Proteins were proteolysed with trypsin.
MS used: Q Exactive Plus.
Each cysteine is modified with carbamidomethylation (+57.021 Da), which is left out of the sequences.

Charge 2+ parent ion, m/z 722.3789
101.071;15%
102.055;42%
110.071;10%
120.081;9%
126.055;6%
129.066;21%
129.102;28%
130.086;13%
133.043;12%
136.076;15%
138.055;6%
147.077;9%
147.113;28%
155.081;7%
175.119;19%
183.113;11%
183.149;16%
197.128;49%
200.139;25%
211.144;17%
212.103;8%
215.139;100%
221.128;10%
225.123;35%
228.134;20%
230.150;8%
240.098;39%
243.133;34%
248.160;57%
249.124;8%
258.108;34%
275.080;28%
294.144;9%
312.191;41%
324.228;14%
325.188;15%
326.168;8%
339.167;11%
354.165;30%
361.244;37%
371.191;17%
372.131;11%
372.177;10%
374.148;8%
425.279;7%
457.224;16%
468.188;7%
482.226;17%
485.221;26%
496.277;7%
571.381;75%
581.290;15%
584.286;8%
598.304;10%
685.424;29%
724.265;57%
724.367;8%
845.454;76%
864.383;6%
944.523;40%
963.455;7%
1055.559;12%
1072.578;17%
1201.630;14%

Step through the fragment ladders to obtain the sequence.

With m/z 722.3789 and charge 2+, the precursor has a neutral mass of 1442.743 Da.

Stepping through the y ions from the C-terminus, beginning from water plus a proton (19.018):
y1 147.113: +128.095 = K
y2 248.160: +101.047 = T
y3 361.244: +113.084 = L/I
y5 571.381: +210.137 = a gap, perhaps L/I + P
y6 685.424: +114.043 = N
y7 845.454: +160.030 = C(+57.02)
y8 944.523: +99.069 = V
y9 1072.578: +128.055 = Q
y10 1201.630: +129.052 = E
Delta mass, final y ion to intact peptide (MH+): 242.12 = a gap, perhaps E + L/I, or K + N, or N + Q

From the N-terminus, the b series, with one proton (1.007) as its origin:
b2 243.133: +242.126 = a gap, perhaps E + L/I, or K + N
b3 372.177: +129.044 = E

The steps fix [242.126]EQVCN[210.137]LTK, where a mass stands for residues that they leave open. Mass does not tell L from I, so L stands for either.

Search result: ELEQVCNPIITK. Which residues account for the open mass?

The gap of 242.126 is EL, calculated 242.127.
The gap of 210.137 is PI, calculated 210.137.
Its calculated mass is 1442.744 Da, and the precursor gives 1442.743.

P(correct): 99%
Identified fragments:
147.113: y1
248.160: y2
361.244: y3
571.381: y5
685.424: y6
845.454: y7
944.523: y8
1072.578: y9
1201.630: y10
243.133: b2
372.177: b3
129.102: y1-H2O
130.086: y1-NH3
230.150: y2-H2O
1055.559: y9-NH3
225.123: b2-H2O
354.165: b3-H2O
482.226: b4-H2O
581.290: b5-H2O
102.055: a1
215.139: a2
183.149: int. PI-CO
200.139: int. QV-CO
211.144: int. PI
212.103: int. NP
228.134: int. QV
240.098: int. EQ-H2O
258.108: int. EQ
275.080: int. CN
324.228: int. PII
325.188: int. NPI
371.191: int. LEQ
372.131: int. CNP
374.148: int. VCN
425.279: int. PIIT
485.221: int. CNPI
101.071: Q immonium
133.043: C(cam) immonium